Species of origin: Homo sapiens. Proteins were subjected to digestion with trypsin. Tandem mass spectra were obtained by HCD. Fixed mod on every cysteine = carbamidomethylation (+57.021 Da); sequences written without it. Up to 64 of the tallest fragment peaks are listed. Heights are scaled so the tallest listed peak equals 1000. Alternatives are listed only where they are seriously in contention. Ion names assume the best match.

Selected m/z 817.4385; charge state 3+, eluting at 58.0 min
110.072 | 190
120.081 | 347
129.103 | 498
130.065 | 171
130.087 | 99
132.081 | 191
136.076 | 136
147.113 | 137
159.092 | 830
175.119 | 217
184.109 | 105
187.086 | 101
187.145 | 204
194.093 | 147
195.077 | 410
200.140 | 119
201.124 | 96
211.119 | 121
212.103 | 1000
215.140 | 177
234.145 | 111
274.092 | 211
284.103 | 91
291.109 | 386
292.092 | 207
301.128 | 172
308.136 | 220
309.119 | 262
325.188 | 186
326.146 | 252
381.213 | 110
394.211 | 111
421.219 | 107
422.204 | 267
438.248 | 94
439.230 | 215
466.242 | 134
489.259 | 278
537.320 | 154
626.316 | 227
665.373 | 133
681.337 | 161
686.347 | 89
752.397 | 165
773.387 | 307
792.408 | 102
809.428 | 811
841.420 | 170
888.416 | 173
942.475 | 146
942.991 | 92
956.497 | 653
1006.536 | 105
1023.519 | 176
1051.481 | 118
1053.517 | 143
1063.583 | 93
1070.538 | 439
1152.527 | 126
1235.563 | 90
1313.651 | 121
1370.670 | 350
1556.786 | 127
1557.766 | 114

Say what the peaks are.
- 212.103: b2
- 159.092: W immonium
- 809.428: y7
- 956.497: y8
- 129.103: y1-H2O
- 1070.538: y9
- 195.077: b2-NH3
- 1370.670: y12
- 120.081: F immonium
- 422.204: b4-NH3
- 309.119: b3-NH3
- 326.146: b3
- 308.136: b3-H2O
- 439.230: b4
- 187.145: int. TL-CO
- 325.188: int. PNL
- 215.140: int. TL
- 301.128: int. WN
- 752.397: y6
- 537.320: y4
- 194.093: b2-H2O
- 1053.517: y9-NH3
- 147.113: y1
- 665.373: y5
- 1313.651: y11
- 234.145: y2
- 381.213: y3
- 421.219: b4-H2O
- 184.109: a2
- 1006.536: y18 2+
- 792.408: y7-NH3
- 130.087: y1-NH3

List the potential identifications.
NPNLKTLLSVGGWNFGSQRFSK - 99%
Probable co-eluting peptide: ISQHLDFISIM(+15.99)TYDFHGAWR [z=3] - y1 175.119, b2 201.124, b4 466.242, y4 489.259, y5 626.316, y6 773.387, b7 841.420, y7 888.416, y8 1051.481, y9 1152.527